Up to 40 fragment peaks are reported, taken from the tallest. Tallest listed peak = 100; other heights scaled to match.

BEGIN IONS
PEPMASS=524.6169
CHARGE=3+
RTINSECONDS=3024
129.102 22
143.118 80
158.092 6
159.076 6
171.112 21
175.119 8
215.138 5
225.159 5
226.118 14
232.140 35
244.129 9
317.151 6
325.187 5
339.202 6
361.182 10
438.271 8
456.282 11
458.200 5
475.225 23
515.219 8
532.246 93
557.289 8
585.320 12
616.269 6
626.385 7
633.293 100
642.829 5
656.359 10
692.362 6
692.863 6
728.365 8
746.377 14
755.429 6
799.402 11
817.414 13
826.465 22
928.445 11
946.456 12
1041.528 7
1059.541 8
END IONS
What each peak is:
ion	m/z
y1 +R	175.119
y2 +G	232.140
y3 +E	361.182
y4 +N	475.225
y5 +G	532.246
y6 +T	633.293
y6^2	317.151
y7 +L	746.377
y8 +A	817.414
y9 +Q(+0.98)	946.456
y10 +L	1059.541
b2 +GL	171.112
b6	626.385
b7 +Q(+0.98)	755.429
b8 +A	826.465
y1-NH3	158.092
y4-NH3	458.200
y5-NH3	515.219
y6-NH3	616.269
y7-H2O	728.365
y8-H2O	799.402
y9-H2O	928.445
y10-H2O	1041.528
y11-H2O^2	585.320
y12-H2O^2	642.829
y13-H2O^2	692.362
a2	143.118
internal-TG	159.076
internal-LT	215.138
internal-DK	244.129
internal-LVDK	456.282
y13-H2O^2 M+1	692.863
Possible identities:
* GLVDKLQ(+0.98)ALTGNEGR: 99%
Elemental formula: C66H114N20O24
Share of listed intensity explained: 88%
From protein: Anamorsin (CIAPIN1, Q6FI81)
Position in protein: 27-41
Species: Homo sapiens
Precursor neutral mass: 1570.829 Da
Order not fixed by the main ion series: G1-L2, V3-K5

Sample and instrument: Derived from Homo sapiens. Digest: trypsin. Spectra were acquired by HCD fragmentation.